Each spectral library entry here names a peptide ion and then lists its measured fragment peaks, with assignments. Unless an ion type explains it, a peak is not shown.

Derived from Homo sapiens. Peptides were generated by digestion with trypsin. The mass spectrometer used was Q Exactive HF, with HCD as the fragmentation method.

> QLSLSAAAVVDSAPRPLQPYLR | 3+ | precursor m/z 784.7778
173.129 [5.9] (int(LS-CO))
175.119 [15.1] (y(1))
183.113 [3.5] (int(LS-H2O))
201.124 [7.1] (int(LS))
214.155 [26.8] (a(2))
224.139 [9.2] (b(2)-H2O)
225.124 [5.6] (b(2)-NH3)
226.119 [3.6] (int(QP))
242.150 [14.6] (b(2))
311.172 [8.8] (b(3)-H2O)
312.157 [6.6] (b(3)-NH3)
313.189 [2.4] (int(AAAV))
329.184 [9.3] (b(3))
424.254 [4.1] (b(4)-H2O)
425.242 [5.1] (b(4)-NH3)
512.272 [5.7] (b(5)-NH3)
605.855 [3.3] (y(10)²⁺)
649.375 [40.5] (y(11)²⁺)
706.885 [4.7] (y(12)²⁺)
725.387 [2.3] (b(8)-NH3)
756.426 [15.7] (y(13)²⁺)
778.770 [27.7] (prec-H2O³⁺)
779.106 [44.8] (prec-NH3³⁺)
805.955 [15.9] (y(14)²⁺)
806.458 [17.4] (y(14)²⁺ isotope)
841.476 [31.8] (b(9))
876.992 [40.4] (y(16)²⁺)
886.506 [4.9] (y(7))
894.498 [2.7] (b(18)-NH3²⁺)
912.512 [41.2] (y(17)²⁺)
947.020 [2.8] (y(18)-H2O²⁺)
947.519 [7.3] (y(18)-NH3²⁺)
956.029 [68.4] (y(18)²⁺)
1012.568 [19.5] (y(19)²⁺)
1037.558 [3.9] (b(11)-H2O)
1047.067 [4.5] (y(20)-H2O²⁺)
1056.087 [66.8] (y(20)²⁺)
1056.587 [100.0] (y(20)²⁺ isotope)
1112.626 [2.8] (y(21)²⁺)
1122.629 [7.2] (y(9)-NH3)
ID confidence: firm

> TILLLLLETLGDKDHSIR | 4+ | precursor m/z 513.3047
173.127 [3.0] (int(SI-CO))
175.119 [14.8] (y(1))
183.113 [2.5] (int(SI-H2O))
187.144 [100.0] (a(2))
197.127 [2.7] (b(2)-H2O)
199.181 [48.5] (int(IL-CO))
201.124 [11.7] (int(SI))
215.139 [27.1] (b(2))
227.176 [42.4] (int(IL))
243.134 [7.3] (int(LE))
288.201 [4.9] (y(2))
310.211 [3.6] (b(3)-H2O)
328.225 [9.8] (b(3))
340.260 [14.8] (int(ILL))
375.231 [4.3] (y(3))
378.213 [2.3] (y(6)²⁺)
423.298 [6.6] (b(4)-H2O)
441.307 [6.9] (b(4))
457.267 [2.5] (int(LLET))
464.237 [16.5] (y(8)²⁺)
520.779 [12.8] (y(9)²⁺)
536.384 [7.4] (b(5)-H2O)
554.388 [7.4] (b(5))
571.300 [23.2] (y(10)²⁺)
626.820 [12.6] (y(11)-H2O²⁺)
627.318 [18.9] (y(5))
635.823 [22.3] (y(11)²⁺)
649.459 [2.8] (b(6)-H2O)
692.366 [36.6] (y(12)²⁺)
739.892 [4.4] (y(13)-H2O²⁺)
740.386 [5.6] (y(13)-NH3²⁺)
748.908 [28.3] (y(13)²⁺)
755.413 [7.1] (y(6))
796.433 [4.7] (y(14)-H2O²⁺)
805.448 [29.2] (y(14)²⁺)
861.985 [5.9] (y(15)²⁺)
870.432 [4.9] (y(7))
927.462 [26.6] (y(8))
1040.551 [7.9] (y(9))
1141.599 [7.6] (y(10))
1270.643 [6.8] (y(11))
1383.725 [2.3] (y(12))
ID confidence: firm

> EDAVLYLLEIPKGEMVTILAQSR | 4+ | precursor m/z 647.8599
183.113 [4.5] (int(VT-H2O))
183.150 [4.9] (int(IP-CO))
187.144 [14.8] (int(TI-CO))
197.130 [3.0] (int(TI-H2O))
199.181 [7.5] (int(LL-CO))
201.123 [6.0] (int(VT))
211.145 [3.6] (int(IP))
215.140 [9.1] (int(TI))
226.155 [5.7] (int(PK))
227.066 [4.3] (b(2)-H2O)
227.177 [5.6] (int(LL))
243.135 [6.8] (int(LE))
245.077 [6.7] (b(2))
245.124 [3.8] (y(2)-NH3)
249.160 [12.2] (int(LY-CO))
262.152 [4.6] (y(2))
277.155 [10.9] (int(LY))
286.141 [5.4] (int(DAV))
298.104 [5.8] (b(3)-H2O)
316.115 [14.8] (b(3))
356.219 [4.6] (int(LLE))
387.188 [3.8] (a(4))
397.172 [16.8] (b(4)-H2O)
399.225 [3.8] (int(DAVL))
412.220 [6.1] (int(PKGE))
415.183 [9.6] (b(4))
444.225 [3.3] (y(4)-NH3)
461.248 [89.4] (y(4))
510.257 [12.6] (b(5)-H2O)
519.287 [5.2] (int(YLLE))
528.268 [6.9] (b(5))
543.261 [12.4] (int(PKGEM))
557.300 [3.5] (y(5)-NH3)
574.332 [100.0] (y(5))
642.327 [19.4] (int(PKGEMV))
673.315 [6.8] (b(6)-H2O)
687.417 [29.9] (y(6))
691.329 [9.4] (b(6))
706.389 [3.4] (y(13)-H2O²⁺)
715.398 [13.4] (y(13)²⁺)
771.939 [3.6] (y(14)²⁺)
786.405 [7.4] (b(7)-H2O)
788.464 [38.5] (y(7))
804.414 [10.3] (b(7))
887.536 [4.2] (y(8))
892.998 [5.4] (y(16)²⁺)
899.483 [4.2] (b(8)-H2O)
917.494 [6.3] (b(8))
949.546 [4.3] (y(17)²⁺)
1046.545 [7.7] (b(9))
1159.627 [5.2] (b(10))
1204.640 [4.0] (y(11))
1429.786 [5.2] (y(13))
1570.843 [6.9] (b(14))
ID confidence: firm